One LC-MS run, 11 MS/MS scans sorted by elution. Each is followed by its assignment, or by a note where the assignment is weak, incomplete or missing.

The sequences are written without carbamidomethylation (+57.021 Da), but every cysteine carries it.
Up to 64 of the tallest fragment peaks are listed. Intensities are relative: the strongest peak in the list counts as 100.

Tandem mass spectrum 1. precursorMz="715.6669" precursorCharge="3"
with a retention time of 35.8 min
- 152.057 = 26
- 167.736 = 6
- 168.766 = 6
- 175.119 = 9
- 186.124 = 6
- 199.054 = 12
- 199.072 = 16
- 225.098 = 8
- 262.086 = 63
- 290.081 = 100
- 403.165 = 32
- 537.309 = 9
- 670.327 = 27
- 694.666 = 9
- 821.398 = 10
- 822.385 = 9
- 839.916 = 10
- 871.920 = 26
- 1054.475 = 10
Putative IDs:
- CELTGKGPM(ox)TGNNVSHANNK 0.60
Neutral mass: 2143.979 Da
Matched peaks: internal GK at 186.12, internal SH at 225.10, a2 at 262.09, b2 at 290.08, b3 at 403.17, y6 at 670.33, y16^2 at 821.40, y17-CH4SO^2 at 839.92, y17^2 at 871.92

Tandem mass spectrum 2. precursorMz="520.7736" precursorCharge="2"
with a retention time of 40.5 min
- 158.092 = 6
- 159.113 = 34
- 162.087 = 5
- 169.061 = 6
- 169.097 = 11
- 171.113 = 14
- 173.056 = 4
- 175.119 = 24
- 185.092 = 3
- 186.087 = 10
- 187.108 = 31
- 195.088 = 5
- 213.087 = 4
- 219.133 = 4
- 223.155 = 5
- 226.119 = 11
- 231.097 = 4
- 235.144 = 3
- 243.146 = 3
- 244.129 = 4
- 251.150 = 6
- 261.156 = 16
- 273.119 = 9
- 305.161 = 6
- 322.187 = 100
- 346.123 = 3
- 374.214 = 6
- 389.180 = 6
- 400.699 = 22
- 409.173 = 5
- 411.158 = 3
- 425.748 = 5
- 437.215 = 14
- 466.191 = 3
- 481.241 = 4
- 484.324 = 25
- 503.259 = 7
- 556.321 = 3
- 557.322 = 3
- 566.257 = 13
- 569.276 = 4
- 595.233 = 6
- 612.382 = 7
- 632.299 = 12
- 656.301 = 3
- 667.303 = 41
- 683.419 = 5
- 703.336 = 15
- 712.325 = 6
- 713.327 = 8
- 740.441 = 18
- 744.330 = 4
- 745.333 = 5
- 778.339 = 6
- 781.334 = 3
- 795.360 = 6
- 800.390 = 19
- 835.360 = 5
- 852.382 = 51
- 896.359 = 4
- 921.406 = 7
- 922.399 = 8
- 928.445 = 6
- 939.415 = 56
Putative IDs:
- GDQGAQPLVR 0.90
Theoretical neutral mass: 1039.5411 Da
Neutral mass: 1039.533 Da
Matched peaks: y1-NH3 at 158.09, b2 at 173.06, y1 at 175.12, a3 at 273.12, b5-H2O at 411.16, y4 at 484.32, y5 at 612.38, y6 at 683.42, y7 at 740.44

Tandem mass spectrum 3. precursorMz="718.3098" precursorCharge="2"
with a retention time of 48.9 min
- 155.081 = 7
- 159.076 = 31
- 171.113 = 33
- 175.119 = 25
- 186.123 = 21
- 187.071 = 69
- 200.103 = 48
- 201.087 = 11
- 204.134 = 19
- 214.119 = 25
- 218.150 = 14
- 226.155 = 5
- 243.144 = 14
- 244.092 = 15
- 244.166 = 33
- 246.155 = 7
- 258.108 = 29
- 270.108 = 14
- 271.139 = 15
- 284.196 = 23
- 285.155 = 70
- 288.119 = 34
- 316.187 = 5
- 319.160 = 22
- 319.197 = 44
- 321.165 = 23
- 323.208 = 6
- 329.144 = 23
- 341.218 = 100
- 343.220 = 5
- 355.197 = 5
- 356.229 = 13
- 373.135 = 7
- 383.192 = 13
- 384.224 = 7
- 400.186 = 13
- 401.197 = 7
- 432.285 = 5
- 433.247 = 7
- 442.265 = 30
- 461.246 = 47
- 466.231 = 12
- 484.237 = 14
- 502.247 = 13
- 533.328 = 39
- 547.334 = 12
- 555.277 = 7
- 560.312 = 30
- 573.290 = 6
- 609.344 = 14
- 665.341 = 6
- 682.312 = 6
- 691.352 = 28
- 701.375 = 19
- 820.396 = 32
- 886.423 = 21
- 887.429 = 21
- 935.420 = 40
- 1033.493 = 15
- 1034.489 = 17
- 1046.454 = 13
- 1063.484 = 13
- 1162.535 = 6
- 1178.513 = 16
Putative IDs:
- DAADQDEMVSQAR 0.99
Theoretical neutral mass: 1434.6045 Da
Neutral mass: 1434.605 Da
Matched peaks: a2 at 159.08, y1 at 175.12, b2 at 187.07, y2 at 246.16, b3 at 258.11, b4 at 373.14, y4 at 461.25, y5 at 560.31, y6 at 691.35, y7 at 820.40, y8 at 935.42, y9-NH3 at 1046.45, y9 at 1063.48, y10 at 1178.51
Looks chimeric with: AAGAEFSQNDTPPK (2+, m/z 716.84): b3 at 200.10, y2 at 244.17, b4 at 271.14, y3 at 341.22, y4 at 442.27, y8 at 886.42, y9 at 1033.49, y10 at 1162.54

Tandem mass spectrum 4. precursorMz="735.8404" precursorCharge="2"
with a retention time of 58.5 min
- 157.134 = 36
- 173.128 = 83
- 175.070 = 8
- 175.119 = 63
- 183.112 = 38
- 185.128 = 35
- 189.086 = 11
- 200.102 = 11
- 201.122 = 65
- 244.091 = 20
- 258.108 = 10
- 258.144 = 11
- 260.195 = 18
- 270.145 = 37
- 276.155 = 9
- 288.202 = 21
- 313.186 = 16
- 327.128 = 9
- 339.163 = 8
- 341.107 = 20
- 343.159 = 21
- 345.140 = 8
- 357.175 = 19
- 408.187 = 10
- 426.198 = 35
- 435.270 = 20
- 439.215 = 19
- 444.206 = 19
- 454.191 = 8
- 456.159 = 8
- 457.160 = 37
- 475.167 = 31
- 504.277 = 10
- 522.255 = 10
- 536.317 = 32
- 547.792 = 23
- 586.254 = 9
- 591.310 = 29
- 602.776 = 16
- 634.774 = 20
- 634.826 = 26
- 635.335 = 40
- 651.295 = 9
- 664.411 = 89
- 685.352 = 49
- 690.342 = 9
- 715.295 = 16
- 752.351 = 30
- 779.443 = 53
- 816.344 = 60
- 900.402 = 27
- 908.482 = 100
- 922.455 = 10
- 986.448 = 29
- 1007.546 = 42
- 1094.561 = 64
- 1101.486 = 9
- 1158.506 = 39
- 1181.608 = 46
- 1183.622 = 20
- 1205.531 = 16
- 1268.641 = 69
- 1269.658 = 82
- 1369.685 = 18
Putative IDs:
- LAQGDGITEM(ox)YEK 0.99
Theoretical neutral mass: 1469.6708 Da
Neutral mass: 1469.666 Da
Matched peaks: a2 at 157.13, b2 at 185.13, y2-H2O at 258.14, y2 at 276.16, b3 at 313.19, y3 at 439.22, y4-CH4SO at 522.26, y4 at 586.25, y11-H2O^2 at 634.77, y5-CH4SO at 651.30, y5 at 715.30, y6 at 816.34, y8-CH4SO at 922.46, y8 at 986.45, y9 at 1101.49, y10 at 1158.51
Looks chimeric with: VTSSSVEDKTFIR (2+, m/z 734.89): y1 at 175.12, b2 at 201.12, y2 at 288.20, y3 at 435.27, y4 at 536.32, y5 at 664.41, y6 at 779.44, y7 at 908.48, y8 at 1007.55, y10 at 1181.61, y11 at 1268.64, y12 at 1369.69

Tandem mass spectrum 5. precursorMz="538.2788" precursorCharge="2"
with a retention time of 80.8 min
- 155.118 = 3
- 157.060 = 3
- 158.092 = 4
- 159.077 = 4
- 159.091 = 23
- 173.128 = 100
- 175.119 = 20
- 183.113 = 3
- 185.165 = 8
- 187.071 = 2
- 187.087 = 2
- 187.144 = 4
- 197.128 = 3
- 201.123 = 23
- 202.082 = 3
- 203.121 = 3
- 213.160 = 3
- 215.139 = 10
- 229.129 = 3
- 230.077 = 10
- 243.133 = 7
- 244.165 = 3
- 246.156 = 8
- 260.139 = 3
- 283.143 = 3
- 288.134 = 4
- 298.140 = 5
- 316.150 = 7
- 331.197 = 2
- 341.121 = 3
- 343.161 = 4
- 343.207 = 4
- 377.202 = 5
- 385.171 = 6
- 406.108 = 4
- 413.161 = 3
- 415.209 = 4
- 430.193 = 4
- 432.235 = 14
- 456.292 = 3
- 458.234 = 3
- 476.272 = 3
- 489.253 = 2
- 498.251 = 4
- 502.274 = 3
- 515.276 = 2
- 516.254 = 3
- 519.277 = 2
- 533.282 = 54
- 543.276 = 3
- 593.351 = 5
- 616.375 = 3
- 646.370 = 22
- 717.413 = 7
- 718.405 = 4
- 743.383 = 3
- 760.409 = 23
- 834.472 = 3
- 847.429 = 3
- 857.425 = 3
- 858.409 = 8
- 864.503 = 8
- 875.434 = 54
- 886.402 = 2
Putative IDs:
- SLDNITWAR 0.99
Theoretical neutral mass: 1074.5458 Da
Neutral mass: 1074.543 Da
Matched peaks: y1-NH3 at 158.09, imm(W) at 159.09, a2 at 173.13, y1 at 175.12, b2-H2O at 183.11, internal IT-CO at 187.14, internal IT-H2O at 197.13, b2 at 201.12, internal DN-CO at 202.08, internal IT at 215.14, y2-NH3 at 229.13, internal DN at 230.08, y2 at 246.16, internal TW-CO at 260.14, internal TW at 288.13, b3-H2O at 298.14, b3 at 316.15, internal LDN at 343.16, y3-NH3 at 415.21, b4 at 430.19, y3 at 432.24, y4-H2O at 515.28, y4-NH3 at 516.25, y4 at 533.28, b5 at 543.28, y5 at 646.37, y6-NH3 at 743.38, y6 at 760.41, y7-H2O at 857.43, y7-NH3 at 858.41, y7 at 875.43

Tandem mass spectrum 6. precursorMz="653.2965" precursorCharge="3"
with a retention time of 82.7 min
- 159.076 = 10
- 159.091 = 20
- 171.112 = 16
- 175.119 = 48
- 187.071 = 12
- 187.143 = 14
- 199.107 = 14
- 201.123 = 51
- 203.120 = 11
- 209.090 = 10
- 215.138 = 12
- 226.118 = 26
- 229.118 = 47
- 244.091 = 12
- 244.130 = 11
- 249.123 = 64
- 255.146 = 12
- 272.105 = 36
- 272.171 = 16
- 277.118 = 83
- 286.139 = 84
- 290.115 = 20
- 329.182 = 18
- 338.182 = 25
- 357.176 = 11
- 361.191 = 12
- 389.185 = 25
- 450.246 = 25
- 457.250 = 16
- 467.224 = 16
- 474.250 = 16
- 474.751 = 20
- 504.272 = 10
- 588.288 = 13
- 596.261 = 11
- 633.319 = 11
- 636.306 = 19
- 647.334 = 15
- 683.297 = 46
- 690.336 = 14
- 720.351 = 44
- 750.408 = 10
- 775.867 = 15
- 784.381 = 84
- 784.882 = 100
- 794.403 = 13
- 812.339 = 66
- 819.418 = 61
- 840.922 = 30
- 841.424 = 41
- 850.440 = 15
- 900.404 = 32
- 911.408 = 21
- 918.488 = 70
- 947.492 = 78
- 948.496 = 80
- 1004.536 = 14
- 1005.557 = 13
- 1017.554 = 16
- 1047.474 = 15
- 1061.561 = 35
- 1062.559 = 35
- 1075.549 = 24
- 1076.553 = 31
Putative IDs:
- DKGLDQAGDFVESEEYR 0.99
Theoretical neutral mass: 1956.8701 Da
Neutral mass: 1956.868 Da
Matched peaks: y1 at 175.12, b4-NH3^2 at 199.11, b2-H2O at 226.12, b2 at 244.13, y2 at 338.18, y3 at 467.22, y4 at 596.26, y5 at 683.30, y6 at 812.34, b9 at 900.40, y7 at 911.41, b10 at 1047.47
Looks chimeric with: VEGAPTLADFQR (2+, m/z 652.34): b2 at 229.12, b3 at 286.14, b4 at 357.18, y3 at 450.25, y5 at 636.31, y7 at 850.44, y8 at 947.49, y10 at 1075.55

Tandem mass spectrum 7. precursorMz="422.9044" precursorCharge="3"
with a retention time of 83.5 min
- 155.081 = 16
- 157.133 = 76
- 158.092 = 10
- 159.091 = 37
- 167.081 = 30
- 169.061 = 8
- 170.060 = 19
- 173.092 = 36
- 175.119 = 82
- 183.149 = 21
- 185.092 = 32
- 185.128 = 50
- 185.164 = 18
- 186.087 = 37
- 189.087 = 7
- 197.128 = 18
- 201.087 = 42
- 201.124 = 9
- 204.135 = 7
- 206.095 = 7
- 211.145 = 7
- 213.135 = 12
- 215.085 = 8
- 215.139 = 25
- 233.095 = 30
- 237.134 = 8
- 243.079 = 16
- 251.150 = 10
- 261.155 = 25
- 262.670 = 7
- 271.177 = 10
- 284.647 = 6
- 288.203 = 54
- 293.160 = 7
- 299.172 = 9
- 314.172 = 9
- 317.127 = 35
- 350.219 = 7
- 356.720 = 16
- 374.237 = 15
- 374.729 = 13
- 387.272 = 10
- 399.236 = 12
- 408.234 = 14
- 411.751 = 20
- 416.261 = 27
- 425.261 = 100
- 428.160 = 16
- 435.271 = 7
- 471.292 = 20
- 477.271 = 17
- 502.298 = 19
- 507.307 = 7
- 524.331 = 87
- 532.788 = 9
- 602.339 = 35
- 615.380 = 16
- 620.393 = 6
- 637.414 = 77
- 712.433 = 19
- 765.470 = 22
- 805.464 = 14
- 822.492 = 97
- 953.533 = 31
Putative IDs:
- LAEMGQLVHLR 0.99
Theoretical neutral mass: 1265.6914 Da
Neutral mass: 1265.691 Da
Matched peaks: a2 at 157.13, y1-NH3 at 158.09, internal AE-CO at 173.09, y1 at 175.12, b2 at 185.13, internal GQ at 186.09, internal AE at 201.09, y3^2 at 213.14, internal VH at 237.13, internal HL at 251.15, y4^2 at 262.67, y2-NH3 at 271.18, y2 at 288.20, internal GQL at 299.17, b3 at 314.17, internal MGQ at 317.13, internal LVH at 350.22, y6-NH3^2 at 374.73, y3-NH3 at 408.23, y7^2 at 411.75, y3 at 425.26, y8^2 at 477.27, y4-NH3 at 507.31, y4 at 524.33, y9-H2O^2 at 532.79, y5-NH3 at 620.39, y5 at 637.41, y6 at 765.47, y7-NH3 at 805.46, y7 at 822.49, y8 at 953.53
Looks chimeric with: MPLDVLR (2+, m/z 422.24): y3 at 387.27, y4 at 502.30, y5 at 615.38, y6 at 712.43

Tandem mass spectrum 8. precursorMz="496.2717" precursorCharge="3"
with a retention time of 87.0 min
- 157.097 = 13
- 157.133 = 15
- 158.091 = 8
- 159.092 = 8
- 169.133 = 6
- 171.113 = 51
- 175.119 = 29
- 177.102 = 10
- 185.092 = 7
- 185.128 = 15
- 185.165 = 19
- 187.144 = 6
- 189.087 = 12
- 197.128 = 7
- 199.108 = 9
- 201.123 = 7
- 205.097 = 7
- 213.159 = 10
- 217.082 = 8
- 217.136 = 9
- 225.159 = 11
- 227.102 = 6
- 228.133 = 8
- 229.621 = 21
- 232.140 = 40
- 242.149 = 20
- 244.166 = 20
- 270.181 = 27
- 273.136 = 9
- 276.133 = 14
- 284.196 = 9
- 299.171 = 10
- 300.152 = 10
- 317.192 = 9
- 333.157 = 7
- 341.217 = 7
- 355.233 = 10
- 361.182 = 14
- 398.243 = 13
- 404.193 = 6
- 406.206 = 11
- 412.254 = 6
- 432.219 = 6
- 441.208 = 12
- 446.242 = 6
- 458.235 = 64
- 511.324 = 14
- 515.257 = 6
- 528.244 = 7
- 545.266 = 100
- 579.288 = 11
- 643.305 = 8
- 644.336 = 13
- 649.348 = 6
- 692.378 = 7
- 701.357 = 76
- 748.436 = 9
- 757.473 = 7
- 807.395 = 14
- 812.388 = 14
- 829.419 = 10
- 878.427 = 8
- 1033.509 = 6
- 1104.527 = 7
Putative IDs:
- VAVIAGFQGVSPEGR 0.99
Theoretical neutral mass: 1485.7940 Da
Neutral mass: 1485.793 Da
Matched peaks: internal GV at 157.10, internal IA-CO at 157.13, y1-NH3 at 158.09, b2 at 171.11, y1 at 175.12, internal GF-CO at 177.10, internal SP at 185.09, internal IA at 185.13, internal VI-CO at 185.17, internal PE-CO at 199.11, internal GF at 205.10, internal VI at 213.16, internal PE at 227.10, y4^2 at 229.62, y2 at 232.14, internal IAG at 242.15, b3 at 270.18, y5^2 at 273.14, internal FQ at 276.13, internal AVI at 284.20, internal GFQ at 333.16, internal VIAG at 341.22, internal AVIA at 355.23, y3 at 361.18, internal AGFQ at 404.19, y8-H2O^2 at 406.21, y4-NH3 at 441.21, y4 at 458.24, b6 at 511.32, y5-NH3 at 528.24, y5 at 545.27, y6 at 644.34, y7 at 701.36, y8-NH3 at 812.39, y8 at 829.42, y10 at 1033.51

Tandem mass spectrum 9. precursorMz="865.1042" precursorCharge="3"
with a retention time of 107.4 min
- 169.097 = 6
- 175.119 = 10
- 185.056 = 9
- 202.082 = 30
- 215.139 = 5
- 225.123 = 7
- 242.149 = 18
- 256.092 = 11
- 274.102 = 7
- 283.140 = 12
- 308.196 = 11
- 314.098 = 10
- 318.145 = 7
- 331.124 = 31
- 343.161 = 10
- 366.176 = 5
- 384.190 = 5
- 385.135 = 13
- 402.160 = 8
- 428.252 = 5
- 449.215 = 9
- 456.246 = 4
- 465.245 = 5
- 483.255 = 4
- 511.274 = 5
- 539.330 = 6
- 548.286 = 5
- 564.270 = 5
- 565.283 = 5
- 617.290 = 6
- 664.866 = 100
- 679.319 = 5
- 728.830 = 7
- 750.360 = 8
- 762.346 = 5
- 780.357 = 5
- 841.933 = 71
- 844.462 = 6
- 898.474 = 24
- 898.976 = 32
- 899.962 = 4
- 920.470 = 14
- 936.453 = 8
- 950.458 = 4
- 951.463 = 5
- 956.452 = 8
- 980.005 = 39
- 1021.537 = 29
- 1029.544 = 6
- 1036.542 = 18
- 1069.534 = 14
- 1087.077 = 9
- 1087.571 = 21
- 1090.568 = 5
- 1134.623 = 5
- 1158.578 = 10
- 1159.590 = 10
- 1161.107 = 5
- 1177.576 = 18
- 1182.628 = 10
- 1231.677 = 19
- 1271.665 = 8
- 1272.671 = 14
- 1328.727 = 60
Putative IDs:
- GSEFTLYLPAYQAAAGEERPVPAR 0.90
Theoretical neutral mass: 2592.2973 Da
Neutral mass: 2592.291 Da
Matched peaks: y1 at 175.12, b3-H2O at 256.09, b3 at 274.10, y5 at 539.33, b6-H2O at 617.29, b7-H2O at 780.36, y16^2 at 841.93, y17^2 at 898.47, y17^2+i at 898.98, y18^2 at 980.01, y19^2 at 1036.54, y20^2 at 1087.08, y20^2+i at 1087.57
Looks chimeric with: DGLGIIENAAQSGALAAR (2+, m/z 863.96): b4 at 343.16, b5 at 456.25, y9 at 844.46, y11 at 1029.54, y12 at 1158.58, y13 at 1271.67

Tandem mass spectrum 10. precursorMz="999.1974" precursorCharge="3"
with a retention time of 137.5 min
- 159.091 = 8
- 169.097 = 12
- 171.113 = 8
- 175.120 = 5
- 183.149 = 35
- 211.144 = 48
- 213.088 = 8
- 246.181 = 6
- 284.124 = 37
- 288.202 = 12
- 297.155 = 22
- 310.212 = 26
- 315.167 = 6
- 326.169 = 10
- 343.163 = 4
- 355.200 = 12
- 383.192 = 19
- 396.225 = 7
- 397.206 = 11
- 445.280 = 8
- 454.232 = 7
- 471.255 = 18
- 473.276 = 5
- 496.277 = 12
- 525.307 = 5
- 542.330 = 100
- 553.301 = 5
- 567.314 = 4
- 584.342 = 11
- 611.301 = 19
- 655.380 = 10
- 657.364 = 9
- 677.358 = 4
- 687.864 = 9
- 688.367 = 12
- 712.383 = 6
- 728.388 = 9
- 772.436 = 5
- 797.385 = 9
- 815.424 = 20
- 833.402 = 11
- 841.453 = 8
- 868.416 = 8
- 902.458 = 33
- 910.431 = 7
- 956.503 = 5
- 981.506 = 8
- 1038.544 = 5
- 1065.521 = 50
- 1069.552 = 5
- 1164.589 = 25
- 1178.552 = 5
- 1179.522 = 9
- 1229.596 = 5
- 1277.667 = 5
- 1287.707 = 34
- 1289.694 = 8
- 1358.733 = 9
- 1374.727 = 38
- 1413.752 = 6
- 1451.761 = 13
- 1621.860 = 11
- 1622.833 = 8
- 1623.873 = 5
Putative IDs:
- VAPADVLDWALKADGVPLVYSSADPAQVK 0.98
Theoretical neutral mass: 2994.5702 Da
Neutral mass: 2994.570 Da
Matched peaks: imm(W) at 159.09, internal AP at 169.10, b2 at 171.11, internal PL-CO at 183.15, internal PL at 211.14, internal DP at 213.09, y2 at 246.18, internal PAD at 284.12, internal PAQ at 297.16, internal VPL at 310.21, internal KAD at 315.17, internal ADGV at 343.16, internal PADV at 383.19, internal PAQV at 396.23, y4 at 445.28, b5 at 454.23, internal PLVY at 473.28, internal PADVL at 496.28, y5-NH3 at 525.31, y5 at 542.33, b6 at 553.30, internal PADVLD at 611.30, y6 at 657.36, y13^2 at 687.86, y13^2+i at 688.37, y7 at 728.39, y8 at 815.42, y9 at 902.46, b10 at 1038.54, y10 at 1065.52, y11 at 1164.59, y12 at 1277.67, y13 at 1374.73, b16 at 1621.86

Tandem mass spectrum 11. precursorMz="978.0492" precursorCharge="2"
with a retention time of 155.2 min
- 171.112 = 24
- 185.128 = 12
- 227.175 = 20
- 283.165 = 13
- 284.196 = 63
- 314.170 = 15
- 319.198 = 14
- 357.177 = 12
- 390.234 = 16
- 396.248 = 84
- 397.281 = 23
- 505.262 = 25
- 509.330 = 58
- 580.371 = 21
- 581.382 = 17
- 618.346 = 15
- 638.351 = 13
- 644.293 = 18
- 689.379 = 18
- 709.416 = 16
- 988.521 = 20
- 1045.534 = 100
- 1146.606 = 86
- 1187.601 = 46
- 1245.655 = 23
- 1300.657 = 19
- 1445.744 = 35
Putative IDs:
- AVLLLAEVTGGELALDATAK 0.90
Theoretical neutral mass: 1954.0987 Da
Neutral mass: 1954.084 Da
Matched peaks: b2 at 171.11, internal LA at 185.13, internal LL at 227.18, b3 at 284.20, internal LAE at 314.17, y3 at 319.20, internal GGEL at 357.18, y4 at 390.23, b4 at 397.28, y5 at 505.26, y6 at 618.35, y7 at 689.38, y10 at 988.52, y12 at 1146.61, y13 at 1245.66, y15 at 1445.74

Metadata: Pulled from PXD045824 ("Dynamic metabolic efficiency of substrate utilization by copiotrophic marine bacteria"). The study's record names Alteromonas macleodii and Ruegeria pomeroyi DSS-3. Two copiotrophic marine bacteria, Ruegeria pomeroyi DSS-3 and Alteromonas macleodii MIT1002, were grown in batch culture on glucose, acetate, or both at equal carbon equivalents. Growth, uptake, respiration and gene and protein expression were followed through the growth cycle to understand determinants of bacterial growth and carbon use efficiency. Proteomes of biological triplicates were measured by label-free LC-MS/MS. Sample details: strain: DSS-3; material: cells; medium: acetate. enzyme=trypsin. The instrument used was Orbitrap Fusion.